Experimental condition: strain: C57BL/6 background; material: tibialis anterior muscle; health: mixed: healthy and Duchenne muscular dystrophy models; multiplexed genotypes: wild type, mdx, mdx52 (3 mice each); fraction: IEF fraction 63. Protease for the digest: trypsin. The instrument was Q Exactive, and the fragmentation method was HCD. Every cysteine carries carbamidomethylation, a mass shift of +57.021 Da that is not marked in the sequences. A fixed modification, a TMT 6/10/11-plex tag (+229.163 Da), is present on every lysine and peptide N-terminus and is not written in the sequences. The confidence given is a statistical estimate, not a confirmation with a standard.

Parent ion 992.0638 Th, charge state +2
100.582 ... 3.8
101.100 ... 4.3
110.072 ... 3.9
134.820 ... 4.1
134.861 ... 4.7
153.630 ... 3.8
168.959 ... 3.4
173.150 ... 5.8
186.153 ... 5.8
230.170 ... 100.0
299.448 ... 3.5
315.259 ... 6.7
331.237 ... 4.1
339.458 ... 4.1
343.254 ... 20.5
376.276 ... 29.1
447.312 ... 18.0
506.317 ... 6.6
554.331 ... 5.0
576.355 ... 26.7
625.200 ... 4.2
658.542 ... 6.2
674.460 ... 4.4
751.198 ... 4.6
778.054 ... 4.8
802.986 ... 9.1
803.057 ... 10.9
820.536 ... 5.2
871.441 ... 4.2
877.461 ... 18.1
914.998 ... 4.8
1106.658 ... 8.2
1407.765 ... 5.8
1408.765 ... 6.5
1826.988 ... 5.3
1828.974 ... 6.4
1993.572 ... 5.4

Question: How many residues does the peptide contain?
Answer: The peptide is 10 residues long.

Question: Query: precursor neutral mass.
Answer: Mass (neutral) 1982.113 Da, computed as (m/z − 1.00728) × 2.

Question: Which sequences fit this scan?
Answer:
1) LYQKDWDEAK: 0.99

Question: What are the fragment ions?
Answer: y1+ 376.28 | y2+ 447.31 | y3+ 576.36 | y5+ 877.46 | b1+ 343.25 | b2+ 506.32 | b5+ 1106.66 | b7+ 1407.77 | a1+ 315.26 | cleaved tag 230.17 | b7+ iso1 1408.77

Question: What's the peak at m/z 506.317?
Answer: Ion: b2+. m/z: 506.317. Corresponds to the first 2 residues (LY), charge 1+.

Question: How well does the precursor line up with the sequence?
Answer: Theoretical m/z 992.0614; mass error +2.5 ppm.

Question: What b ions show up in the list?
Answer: b1, b2, b5 and b7.